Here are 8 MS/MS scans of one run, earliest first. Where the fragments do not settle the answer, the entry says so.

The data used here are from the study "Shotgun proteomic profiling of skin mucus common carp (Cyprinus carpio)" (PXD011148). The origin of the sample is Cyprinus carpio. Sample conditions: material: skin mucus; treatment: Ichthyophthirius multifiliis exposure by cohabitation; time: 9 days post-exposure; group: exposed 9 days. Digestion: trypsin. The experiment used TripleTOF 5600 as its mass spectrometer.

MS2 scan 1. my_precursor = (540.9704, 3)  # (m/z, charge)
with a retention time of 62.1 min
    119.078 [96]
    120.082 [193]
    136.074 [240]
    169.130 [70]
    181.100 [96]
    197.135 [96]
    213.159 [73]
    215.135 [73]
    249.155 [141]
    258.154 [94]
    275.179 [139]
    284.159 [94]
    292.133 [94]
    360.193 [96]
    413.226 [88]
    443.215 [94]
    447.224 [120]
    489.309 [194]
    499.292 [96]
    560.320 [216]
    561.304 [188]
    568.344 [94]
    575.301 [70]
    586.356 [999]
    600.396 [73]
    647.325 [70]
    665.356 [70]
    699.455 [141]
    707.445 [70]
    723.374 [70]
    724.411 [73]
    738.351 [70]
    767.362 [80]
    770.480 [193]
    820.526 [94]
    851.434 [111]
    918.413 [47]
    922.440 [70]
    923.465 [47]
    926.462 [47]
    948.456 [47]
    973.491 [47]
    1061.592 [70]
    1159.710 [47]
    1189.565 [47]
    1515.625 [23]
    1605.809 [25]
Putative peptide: YISPVYQAIPTLQK
Chance of being right: 90%
Cleavages seen: 5 of 13
Protein match: RT1 class I histocompatibility antigen, AA alpha chain-like (LOC122140869, A0A9R0AKR3)
What each peak is:
| m/z | ion |
|---|---|
| 136.074 | Imm-Y |
| 284.159 | int(SPV) |
| 360.193 | int(PVY) |
| 447.224 | int(SPVY) |
| 489.309 | y4 |
| 568.344 | y5-18 |
| 586.356 | y5 |
| 723.374 | b6 |
| 770.480 | y7 |
| 851.434 | b7 |
| 1061.592 | y9 |

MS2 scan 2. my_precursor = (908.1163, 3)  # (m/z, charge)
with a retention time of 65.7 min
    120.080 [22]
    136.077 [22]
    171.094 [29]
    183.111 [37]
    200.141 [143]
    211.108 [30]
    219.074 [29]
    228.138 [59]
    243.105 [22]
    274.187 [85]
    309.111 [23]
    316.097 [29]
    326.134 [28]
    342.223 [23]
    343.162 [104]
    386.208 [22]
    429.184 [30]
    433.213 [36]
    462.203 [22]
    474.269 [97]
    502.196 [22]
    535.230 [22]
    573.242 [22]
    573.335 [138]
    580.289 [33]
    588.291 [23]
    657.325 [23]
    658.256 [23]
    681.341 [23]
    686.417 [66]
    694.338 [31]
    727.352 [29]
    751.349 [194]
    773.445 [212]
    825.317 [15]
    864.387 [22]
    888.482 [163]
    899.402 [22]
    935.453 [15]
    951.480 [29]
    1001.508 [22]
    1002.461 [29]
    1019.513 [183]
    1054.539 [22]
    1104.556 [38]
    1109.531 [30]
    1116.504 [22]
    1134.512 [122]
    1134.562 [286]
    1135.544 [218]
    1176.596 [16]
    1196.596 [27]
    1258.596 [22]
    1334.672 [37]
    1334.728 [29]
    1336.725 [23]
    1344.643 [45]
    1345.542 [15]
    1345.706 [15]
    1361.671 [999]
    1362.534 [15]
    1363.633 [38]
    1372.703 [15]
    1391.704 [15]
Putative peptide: none found

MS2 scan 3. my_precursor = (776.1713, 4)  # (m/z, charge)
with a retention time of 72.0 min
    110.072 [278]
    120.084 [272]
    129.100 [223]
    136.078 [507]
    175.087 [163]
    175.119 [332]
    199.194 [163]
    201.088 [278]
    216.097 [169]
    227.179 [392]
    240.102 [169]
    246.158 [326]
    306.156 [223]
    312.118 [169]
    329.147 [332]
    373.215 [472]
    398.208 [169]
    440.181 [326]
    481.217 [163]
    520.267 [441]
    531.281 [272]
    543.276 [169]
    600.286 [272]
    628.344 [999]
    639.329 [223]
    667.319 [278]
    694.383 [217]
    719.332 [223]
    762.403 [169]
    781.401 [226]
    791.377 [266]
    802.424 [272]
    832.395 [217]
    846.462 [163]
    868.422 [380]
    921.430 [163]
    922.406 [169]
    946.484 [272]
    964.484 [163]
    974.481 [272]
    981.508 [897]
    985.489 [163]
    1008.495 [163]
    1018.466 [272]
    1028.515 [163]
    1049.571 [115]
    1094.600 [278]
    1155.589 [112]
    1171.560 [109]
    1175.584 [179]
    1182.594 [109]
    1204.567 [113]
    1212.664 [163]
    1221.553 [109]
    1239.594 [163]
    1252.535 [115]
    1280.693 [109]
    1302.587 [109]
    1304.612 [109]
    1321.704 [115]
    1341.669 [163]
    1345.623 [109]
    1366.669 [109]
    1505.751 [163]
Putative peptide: none found

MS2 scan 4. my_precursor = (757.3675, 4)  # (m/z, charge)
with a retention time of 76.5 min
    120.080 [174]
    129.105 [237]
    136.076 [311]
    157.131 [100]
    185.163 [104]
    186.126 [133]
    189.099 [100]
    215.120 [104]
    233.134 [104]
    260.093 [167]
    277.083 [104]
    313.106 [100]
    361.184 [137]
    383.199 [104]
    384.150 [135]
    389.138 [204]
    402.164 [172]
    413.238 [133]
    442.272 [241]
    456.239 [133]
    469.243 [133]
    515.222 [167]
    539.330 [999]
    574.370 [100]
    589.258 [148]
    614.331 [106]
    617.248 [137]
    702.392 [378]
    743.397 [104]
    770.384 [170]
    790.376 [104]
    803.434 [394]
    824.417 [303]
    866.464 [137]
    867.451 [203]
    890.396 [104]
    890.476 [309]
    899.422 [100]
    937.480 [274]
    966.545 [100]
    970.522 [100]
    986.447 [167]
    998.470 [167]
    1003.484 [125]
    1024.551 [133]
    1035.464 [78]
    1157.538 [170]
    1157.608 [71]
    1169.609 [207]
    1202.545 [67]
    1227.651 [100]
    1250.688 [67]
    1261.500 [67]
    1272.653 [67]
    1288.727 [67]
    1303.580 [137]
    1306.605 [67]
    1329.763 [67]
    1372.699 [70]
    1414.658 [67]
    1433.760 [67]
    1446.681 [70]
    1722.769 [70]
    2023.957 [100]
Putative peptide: no peptide assigned

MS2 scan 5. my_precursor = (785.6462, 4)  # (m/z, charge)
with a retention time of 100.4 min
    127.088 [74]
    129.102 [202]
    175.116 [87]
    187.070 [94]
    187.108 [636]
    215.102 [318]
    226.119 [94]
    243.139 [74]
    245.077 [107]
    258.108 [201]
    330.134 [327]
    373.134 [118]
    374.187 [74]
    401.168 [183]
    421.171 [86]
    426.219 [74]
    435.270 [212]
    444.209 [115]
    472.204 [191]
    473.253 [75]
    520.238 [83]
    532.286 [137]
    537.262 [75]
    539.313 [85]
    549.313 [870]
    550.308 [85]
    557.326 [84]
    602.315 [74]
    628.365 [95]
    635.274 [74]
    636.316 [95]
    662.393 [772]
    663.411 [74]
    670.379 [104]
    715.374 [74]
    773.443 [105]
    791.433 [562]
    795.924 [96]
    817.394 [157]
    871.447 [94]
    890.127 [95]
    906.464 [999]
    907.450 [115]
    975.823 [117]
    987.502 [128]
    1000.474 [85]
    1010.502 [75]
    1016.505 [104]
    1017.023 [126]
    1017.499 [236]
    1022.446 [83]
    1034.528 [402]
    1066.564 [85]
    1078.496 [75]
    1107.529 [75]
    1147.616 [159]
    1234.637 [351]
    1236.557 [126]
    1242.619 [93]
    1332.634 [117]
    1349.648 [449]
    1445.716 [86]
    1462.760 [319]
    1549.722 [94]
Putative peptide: DVDAAYMNKVELEAKLDSLQDEINFLR
Chance of being right: 99%
Cleavages seen: 20 of 26
What each peak is:
| m/z | ion |
|---|---|
| 175.116 | y1 |
| 187.070 | int(DA) |
| 187.108 | a2 |
| 215.102 | b2 |
| 245.077 | int(DE) |
| 258.108 | int(DAA) |
| 330.134 | b3 |
| 373.134 | int(QDE) |
| 374.187 | int(MNK) |
| 401.168 | b4 |
| 421.171 | int(DAAY) |
| 435.270 | y3 |
| 444.209 | a5 |
| 472.204 | b5 |
| 473.253 | int(MNKV) |
| 532.286 | y4-17 |
| 549.313 | y4 |
| 635.274 | b6 |
| 662.393 | y5 |
| 773.443 | y6-18 |
| 791.433 | y6 |
| 795.924 | y13^2 |
| 890.127 | y22^3 |
| 906.464 | y7 |
| 975.823 | y25^3 |
| 1016.505 | y8-18 |
| 1017.023 | y17^2 |
| 1017.499 | y8-17 |
| 1034.528 | y8 |
| 1066.564 | y18^2 |
| 1107.529 | b10 |
| 1147.616 | y9 |
| 1234.637 | y10 |
| 1236.557 | b11 |
| 1332.634 | b12-17 |
| 1349.648 | b12 |
| 1445.716 | y12-17 |
| 1462.760 | y12 |
| 1549.722 | b14 |

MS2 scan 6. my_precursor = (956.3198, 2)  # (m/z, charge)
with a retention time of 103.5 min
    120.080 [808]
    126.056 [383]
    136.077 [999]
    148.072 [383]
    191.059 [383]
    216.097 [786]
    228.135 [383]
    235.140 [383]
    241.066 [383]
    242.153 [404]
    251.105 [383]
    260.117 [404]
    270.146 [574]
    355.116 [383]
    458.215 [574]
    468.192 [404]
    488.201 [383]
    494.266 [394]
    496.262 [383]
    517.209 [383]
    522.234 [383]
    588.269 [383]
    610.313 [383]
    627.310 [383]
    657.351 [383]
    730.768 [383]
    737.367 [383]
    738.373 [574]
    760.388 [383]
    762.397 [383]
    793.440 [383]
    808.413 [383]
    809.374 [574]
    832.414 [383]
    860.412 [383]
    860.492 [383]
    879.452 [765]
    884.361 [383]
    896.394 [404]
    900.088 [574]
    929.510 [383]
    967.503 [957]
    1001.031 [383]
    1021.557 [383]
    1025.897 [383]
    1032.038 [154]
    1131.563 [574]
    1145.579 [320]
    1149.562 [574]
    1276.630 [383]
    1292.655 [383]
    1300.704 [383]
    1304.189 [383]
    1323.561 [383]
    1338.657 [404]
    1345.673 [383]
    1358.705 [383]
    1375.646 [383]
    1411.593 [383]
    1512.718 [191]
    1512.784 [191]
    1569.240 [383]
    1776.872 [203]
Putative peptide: unassigned

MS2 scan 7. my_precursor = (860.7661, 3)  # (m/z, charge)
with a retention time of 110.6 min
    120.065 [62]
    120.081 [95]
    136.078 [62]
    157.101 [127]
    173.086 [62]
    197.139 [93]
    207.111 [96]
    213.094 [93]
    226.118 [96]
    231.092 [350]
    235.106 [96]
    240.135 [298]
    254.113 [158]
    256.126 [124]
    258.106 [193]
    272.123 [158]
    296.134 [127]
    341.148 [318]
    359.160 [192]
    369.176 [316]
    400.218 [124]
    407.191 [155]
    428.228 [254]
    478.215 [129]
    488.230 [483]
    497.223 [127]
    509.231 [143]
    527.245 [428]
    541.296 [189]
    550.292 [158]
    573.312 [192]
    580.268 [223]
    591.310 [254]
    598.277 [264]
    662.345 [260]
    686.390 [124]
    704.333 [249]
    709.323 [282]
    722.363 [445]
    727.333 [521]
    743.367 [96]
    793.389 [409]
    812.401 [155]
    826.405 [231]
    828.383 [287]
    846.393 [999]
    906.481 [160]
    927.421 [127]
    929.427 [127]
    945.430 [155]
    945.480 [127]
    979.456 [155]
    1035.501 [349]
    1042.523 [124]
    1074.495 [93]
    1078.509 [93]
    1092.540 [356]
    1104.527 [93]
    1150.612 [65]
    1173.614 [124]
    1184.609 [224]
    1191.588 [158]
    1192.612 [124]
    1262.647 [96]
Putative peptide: no confident match

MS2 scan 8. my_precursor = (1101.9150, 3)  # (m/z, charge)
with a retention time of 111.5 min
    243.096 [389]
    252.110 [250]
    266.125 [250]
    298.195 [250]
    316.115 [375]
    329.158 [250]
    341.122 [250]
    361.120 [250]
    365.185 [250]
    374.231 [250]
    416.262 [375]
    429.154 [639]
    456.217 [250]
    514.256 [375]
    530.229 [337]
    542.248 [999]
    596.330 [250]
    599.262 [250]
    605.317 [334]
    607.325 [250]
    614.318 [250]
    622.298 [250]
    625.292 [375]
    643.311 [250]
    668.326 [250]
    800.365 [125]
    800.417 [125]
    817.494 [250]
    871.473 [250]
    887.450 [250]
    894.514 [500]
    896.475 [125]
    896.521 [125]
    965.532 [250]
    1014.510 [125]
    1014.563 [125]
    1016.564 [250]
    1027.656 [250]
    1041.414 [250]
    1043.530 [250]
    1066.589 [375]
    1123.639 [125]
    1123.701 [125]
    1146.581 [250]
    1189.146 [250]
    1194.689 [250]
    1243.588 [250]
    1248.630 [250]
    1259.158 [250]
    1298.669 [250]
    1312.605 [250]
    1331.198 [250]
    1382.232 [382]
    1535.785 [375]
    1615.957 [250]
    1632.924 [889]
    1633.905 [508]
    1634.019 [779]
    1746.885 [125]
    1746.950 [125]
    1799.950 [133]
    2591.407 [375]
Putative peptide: [Acetyl]-AEEGITAGGVMDVNTALPEVLKTALIHDGLAR
Chance of being right: 90%
Cleavages seen: 12 of 31
Protein match: 40S ribosomal protein S12 (LOC109064044, A0A8C1JAQ3)
What each peak is:
| m/z | ion |
|---|---|
| 243.096 | b2 |
| 416.262 | y4 |
| 429.154 | b4 |
| 514.256 | y5-17 |
| 542.248 | b5 |
| 625.292 | b6-18 |
| 894.514 | y8 |
| 1016.564 | y19^2 |
| 1066.589 | y10 |
| 1123.639 | y21^2 |
| 1189.146 | y22^2 |
| 1194.689 | y11 |
| 1331.198 | y26^2 |
| 1632.924 | y15 |